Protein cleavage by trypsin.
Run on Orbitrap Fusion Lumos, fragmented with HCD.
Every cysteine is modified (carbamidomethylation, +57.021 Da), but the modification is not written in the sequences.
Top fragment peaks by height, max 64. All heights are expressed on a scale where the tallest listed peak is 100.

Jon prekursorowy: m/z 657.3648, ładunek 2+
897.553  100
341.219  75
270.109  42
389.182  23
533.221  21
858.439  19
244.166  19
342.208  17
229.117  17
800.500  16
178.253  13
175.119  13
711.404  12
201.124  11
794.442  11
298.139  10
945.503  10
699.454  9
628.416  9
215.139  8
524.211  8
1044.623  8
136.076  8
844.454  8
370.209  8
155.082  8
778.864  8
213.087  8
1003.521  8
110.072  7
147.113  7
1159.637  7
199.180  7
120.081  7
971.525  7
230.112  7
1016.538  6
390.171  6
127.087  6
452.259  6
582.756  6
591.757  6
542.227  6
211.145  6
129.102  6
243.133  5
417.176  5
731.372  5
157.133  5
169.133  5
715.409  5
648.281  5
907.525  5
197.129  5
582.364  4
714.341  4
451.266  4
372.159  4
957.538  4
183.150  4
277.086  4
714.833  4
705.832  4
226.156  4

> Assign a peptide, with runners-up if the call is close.
GPDFPTAGLIIGR (confident, 99%)

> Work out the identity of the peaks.
897.553 [y9+], 270.109 [b3+], 389.182 [a4+], 800.500 [y8+], 175.119 [y1+], 699.454 [y7+], 628.416 [y6+], 1044.623 [y10+], 155.082 [b2+], 1159.637 [y11+], 120.081 [imm(F)], 230.112 [int TAG], 127.087 [a2+], 417.176 [b4+]
Another precursor seems to contribute: LDLLM[+15.9949]EIQPPK, charge 2, m/z 656.86; its peaks: 147.113 [y1+], 229.117 [b2+], 244.166 [y2+], 341.219 [y3+], 582.364 [y5+], 711.404 [y6+], 844.454 [b7+], 858.439 [y7+], 971.525 [y8+]